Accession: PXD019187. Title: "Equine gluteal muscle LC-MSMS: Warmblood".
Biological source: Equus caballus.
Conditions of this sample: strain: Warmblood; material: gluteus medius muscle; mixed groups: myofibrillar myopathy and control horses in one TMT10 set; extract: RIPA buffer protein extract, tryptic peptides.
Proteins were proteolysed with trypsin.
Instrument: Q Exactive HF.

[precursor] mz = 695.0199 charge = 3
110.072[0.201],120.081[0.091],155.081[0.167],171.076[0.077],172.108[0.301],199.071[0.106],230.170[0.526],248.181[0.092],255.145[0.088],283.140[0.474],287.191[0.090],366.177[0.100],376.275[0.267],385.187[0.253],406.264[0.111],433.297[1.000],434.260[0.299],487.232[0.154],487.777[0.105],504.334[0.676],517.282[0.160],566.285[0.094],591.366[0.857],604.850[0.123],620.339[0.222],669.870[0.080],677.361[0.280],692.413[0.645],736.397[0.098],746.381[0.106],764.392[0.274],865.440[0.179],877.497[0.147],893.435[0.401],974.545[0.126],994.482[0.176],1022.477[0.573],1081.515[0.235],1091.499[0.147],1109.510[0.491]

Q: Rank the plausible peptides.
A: [TMT6plex]-GFWGSEESPGQTSAGK[TMT6plex] (near certain)

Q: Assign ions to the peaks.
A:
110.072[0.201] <unassigned>,120.081[0.091] <imm(F)>,155.081[0.167] <int PG>,171.076[0.077] <unassigned>,172.108[0.301] <unassigned>,199.071[0.106] <unassigned>,230.170[0.526] <tag ion>,248.181[0.092] <unassigned>,255.145[0.088] <unassigned>,283.140[0.474] <int PGQ>,287.191[0.090] <b1>,366.177[0.100] <unassigned>,376.275[0.267] <y1>,385.187[0.253] <unassigned>,406.264[0.111] <a2>,433.297[1.000] <y2>,434.260[0.299] <b2>,487.232[0.154] <unassigned>,487.777[0.105] <y8++>,504.334[0.676] <y3>,517.282[0.160] <unassigned>,566.285[0.094] <unassigned>,591.366[0.857] <y4>,604.850[0.123] <unassigned>,620.339[0.222] <b3>,669.870[0.080] <unassigned>,677.361[0.280] <b4>,692.413[0.645] <y5>,736.397[0.098] <a5>,746.381[0.106] <b5-H2O>,764.392[0.274] <b5>,865.440[0.179] <a6>,877.497[0.147] <y7>,893.435[0.401] <b6>,974.545[0.126] <y8>,994.482[0.176] <a7>,1022.477[0.573] <b7>,1081.515[0.235] <a8>,1091.499[0.147] <b8-H2O>,1109.510[0.491] <b8>

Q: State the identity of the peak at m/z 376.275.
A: At m/z 376.275: y1, corresponding to the last residue (K), charge 1+.

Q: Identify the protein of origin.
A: Immunoglobulin-like and fibronectin type III domain-containing protein 1 (A0A3Q2HDI2), residues 711 to 726; it is shared, with other genes numbering 1.

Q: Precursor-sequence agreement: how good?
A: The calculated m/z equals 695.0214; accordingly, the error equals -2.2 ppm.

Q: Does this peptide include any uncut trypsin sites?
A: No missed cleavages.